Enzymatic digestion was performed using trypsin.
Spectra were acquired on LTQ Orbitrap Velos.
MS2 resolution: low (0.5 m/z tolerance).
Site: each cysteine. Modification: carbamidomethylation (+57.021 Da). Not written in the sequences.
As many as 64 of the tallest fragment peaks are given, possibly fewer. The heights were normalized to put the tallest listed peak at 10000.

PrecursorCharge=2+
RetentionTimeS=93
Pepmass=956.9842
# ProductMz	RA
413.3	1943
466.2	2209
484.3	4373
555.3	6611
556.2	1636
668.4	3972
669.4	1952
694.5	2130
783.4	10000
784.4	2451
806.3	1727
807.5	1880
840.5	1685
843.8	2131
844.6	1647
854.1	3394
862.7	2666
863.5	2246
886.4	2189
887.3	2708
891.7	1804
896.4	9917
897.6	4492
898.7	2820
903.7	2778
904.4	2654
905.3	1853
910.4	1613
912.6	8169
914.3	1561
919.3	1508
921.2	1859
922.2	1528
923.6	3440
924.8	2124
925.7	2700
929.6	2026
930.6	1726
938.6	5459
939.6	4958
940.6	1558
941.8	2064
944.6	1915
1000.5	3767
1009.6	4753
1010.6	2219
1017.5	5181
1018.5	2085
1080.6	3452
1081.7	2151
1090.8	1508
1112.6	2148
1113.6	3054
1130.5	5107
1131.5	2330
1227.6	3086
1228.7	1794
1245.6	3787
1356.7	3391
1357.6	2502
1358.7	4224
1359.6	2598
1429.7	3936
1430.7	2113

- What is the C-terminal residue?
  Alanine, symbol A.

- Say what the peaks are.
  413.3 is y4, 484.3 is y5, 555.3 is y6, 668.4 is y7, 783.4 is y8, 896.4 is y9, 1009.6 is y10, 1080.6 is y11, 1227.6 is y12, 1356.7 is y13, 904.4 is b8, 1017.5 is b9, 1130.5 is b10, 1245.6 is b11, 1358.7 is b12, 1429.7 is b13, 912.6 is b17++, 466.2 is y5-H2O, 886.4 is b8-H2O, 887.3 is b8-NH3, 1000.5 is b9-NH3, 1112.6 is b10-H2O, 1113.6 is b10-NH3, 556.2 is y6 iso1, 784.4 is y8 iso1, 897.6 is y9 iso1, 905.3 is b8 iso1, 1010.6 is y10 iso1, 1018.5 is b9 iso1, 1081.7 is y11 iso1, 1131.5 is b10 iso1, 1228.7 is y12 iso1, 1357.6 is y13 iso1, 1359.6 is b12 iso1, 1430.7 is b13 iso1

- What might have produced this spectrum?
  1) LLNSEEM(ox)ALLDIAASHVA	0.99

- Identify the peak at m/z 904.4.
  Peak at m/z 904.4, assigned b8: the first 8 residues (LLNSEEMA), charge 1+.

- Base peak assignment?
  m/z 783.4 is labelled y8, which refers to the last 8 residues (DIAASHVA), charge 1+.

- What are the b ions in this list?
  b8, b9, b10, b11, b12, b13 and b17.

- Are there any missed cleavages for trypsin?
  None present.